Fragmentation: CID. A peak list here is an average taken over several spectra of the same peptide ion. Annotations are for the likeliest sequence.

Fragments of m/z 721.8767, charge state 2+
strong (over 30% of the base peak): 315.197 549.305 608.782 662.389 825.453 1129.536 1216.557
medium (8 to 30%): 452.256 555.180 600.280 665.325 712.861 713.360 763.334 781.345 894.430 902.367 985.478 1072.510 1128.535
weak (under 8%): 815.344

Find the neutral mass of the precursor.
With 1.00728 as the proton mass, (m/z − 1.00728) × 2 = 1441.739 Da.

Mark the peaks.
315.197: y3; 452.256: y4; 549.305: y5; 662.389: y6; 825.453: y7; 985.478: y8; 1072.510: y9; 1129.536: y10; 1216.557: y11; 608.782: y11²⁺; 665.325: y12²⁺; 781.345: b7; 894.430: b8; 1128.535: b10; 600.280: b6-H2O; 763.334: b7-H2O; 712.861: precursor-H2O²⁺; 713.360: precursor-NH3²⁺

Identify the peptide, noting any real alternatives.
LLSGSC(+57.02)YLPHPAK
Confidence: confident

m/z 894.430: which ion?
At m/z 894.430 the ion is b8, which denotes the first 8 residues (LLSGSCYL), charge 1+.

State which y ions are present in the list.
y3, y4, y5, y6, y7, y8, y9, y10, y11 and y12.